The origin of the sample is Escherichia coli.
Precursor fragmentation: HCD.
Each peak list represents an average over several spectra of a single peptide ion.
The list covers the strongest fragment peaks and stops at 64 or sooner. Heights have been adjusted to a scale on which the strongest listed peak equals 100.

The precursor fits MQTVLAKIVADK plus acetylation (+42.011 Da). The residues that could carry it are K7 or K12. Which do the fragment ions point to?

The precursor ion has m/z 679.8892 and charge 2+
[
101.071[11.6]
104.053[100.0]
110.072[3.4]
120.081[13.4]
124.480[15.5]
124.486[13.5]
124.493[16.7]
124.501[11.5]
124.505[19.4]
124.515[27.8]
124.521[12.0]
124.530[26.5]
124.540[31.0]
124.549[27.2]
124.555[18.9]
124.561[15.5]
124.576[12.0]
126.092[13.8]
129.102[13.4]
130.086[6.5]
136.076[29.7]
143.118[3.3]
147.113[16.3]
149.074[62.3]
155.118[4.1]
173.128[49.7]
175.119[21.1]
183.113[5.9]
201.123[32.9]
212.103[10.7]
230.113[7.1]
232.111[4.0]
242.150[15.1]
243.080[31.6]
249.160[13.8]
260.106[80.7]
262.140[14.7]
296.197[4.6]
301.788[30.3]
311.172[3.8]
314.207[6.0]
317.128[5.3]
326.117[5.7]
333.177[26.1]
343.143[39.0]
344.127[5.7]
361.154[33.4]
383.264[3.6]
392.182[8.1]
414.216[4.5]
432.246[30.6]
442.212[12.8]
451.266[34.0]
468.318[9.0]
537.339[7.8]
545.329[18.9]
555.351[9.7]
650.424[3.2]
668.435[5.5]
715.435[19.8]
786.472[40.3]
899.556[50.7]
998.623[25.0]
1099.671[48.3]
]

It is K7, and not K12, that fits y3 at 333.177, y4 at 432.246 and y5 at 545.329. With the modification at K7, the peptide reads MQTVLAK[Acetyl]IVADK.

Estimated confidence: firm, 99%
Annotated peaks:
immonium Q	101.071
immonium M	104.053
immonium K(ac)-NH3	126.092
y1-H2O	129.102
y1-NH3	130.086
immonium K(ac)	143.118
y1	147.113
internal TV-CO	173.128
internal TV-H2O	183.113
internal TV	201.123
internal QT-H2O	212.103
internal QT	230.113
a2	232.111
internal AK[Acetyl]	242.150
b2-NH3	243.080
b2	260.106
y2	262.140
internal TVL-H2O	296.197
internal TVL	314.207
y3	333.177
b3-H2O	343.143
b3-NH3	344.127
b3	361.154
internal K[Acetyl]IV	383.264
y4	432.246
b4-H2O	442.212
internal LAK[Acetyl]I	468.318
y5	545.329
y6	715.435
y7	786.472
y8	899.556
y9	998.623
y10	1099.671